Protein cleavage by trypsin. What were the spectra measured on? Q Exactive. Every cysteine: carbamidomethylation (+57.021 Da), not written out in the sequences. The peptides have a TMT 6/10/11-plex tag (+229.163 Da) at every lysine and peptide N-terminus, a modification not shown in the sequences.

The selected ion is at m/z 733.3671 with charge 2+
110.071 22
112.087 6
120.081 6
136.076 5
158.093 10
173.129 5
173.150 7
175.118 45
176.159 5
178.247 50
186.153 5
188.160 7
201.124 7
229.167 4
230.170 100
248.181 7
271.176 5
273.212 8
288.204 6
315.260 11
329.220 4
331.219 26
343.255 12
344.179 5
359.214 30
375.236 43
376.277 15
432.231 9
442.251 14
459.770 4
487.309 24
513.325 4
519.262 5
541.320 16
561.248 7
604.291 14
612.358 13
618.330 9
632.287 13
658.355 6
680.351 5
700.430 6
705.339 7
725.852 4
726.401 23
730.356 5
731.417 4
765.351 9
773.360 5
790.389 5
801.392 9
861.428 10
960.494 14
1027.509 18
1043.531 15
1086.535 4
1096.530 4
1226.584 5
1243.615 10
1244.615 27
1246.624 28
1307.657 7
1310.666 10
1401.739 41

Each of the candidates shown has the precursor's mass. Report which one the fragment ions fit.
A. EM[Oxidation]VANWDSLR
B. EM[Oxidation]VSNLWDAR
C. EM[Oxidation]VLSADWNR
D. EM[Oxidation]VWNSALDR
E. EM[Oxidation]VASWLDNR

Answer: A
Series b and y, matched ions: 7 for A, 4 for B, 4 for C, 4 for D and 5 for E.

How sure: secure
Identified fragments:
- intact tag, 230.170
- y1, 175.118
- y3, 375.236
- b1, 359.214
- a1, 331.219
- b5-CH4SO, 726.401
- b7-CH4SO, 1027.509
- b3-CH4SO, 541.320
- y9-CH4SO, 1043.531
- b2-CH4SO, 442.251
- y8, 960.494
- b4-CH4SO, 612.358
- y7, 861.428
- y1-NH3, 158.093
- immonium R-NH3, 112.087
- y2, 288.204
- y2-NH3, 271.176
- b5, 790.389